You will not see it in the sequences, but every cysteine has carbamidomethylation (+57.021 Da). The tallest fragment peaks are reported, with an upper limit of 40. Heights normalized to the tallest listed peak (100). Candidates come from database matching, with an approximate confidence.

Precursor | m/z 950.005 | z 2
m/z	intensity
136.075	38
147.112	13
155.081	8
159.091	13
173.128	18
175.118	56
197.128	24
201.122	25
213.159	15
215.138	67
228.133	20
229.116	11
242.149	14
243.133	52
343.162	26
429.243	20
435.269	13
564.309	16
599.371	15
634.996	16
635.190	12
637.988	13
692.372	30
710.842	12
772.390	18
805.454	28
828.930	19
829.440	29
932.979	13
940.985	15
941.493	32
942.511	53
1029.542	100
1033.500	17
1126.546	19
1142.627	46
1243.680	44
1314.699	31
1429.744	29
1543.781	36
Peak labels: 173.13 [int(IS-CO)]; 175.12 [y1]; 201.12 [int(IS)]; 215.14 [a2]; 228.13 [int(IN)]; 242.15 [int(LQ)]; 243.13 [b2]; 343.16 [int(IND)]; 435.27 [y3]; 564.31 [y4]; 692.37 [y5]; 772.39 [y13 2+]; 805.45 [y6]; 828.93 [y14 2+]; 940.99 [p-H2O 2+]; 941.49 [p-NH3 2+]; 942.51 [y7]; 1029.54 [y8]; 1142.63 [y9]; 1243.68 [y10]; 1314.70 [y11]; 1429.74 [y12]; 1543.78 [y13]
Assignment: EIINDATISHLQELFR, high, 99%
Monoisotopic mass: 1897.9898 Da
Backbone bonds with an ion: 13 of 15
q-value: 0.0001
Precursor neutral mass: 1897.995 Da

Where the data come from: The sample derives from Moorella thermoacetica ATCC 39073. The sample: strain: ATCC 39073; material: spores; treatment: sporulation at 55 °C; medium: meat liver agar; extract: total spore protein extract. The protein sample was treated with trypsin for digestion. Acquisition details: instrument Exactive Plus, fragmentation HCD.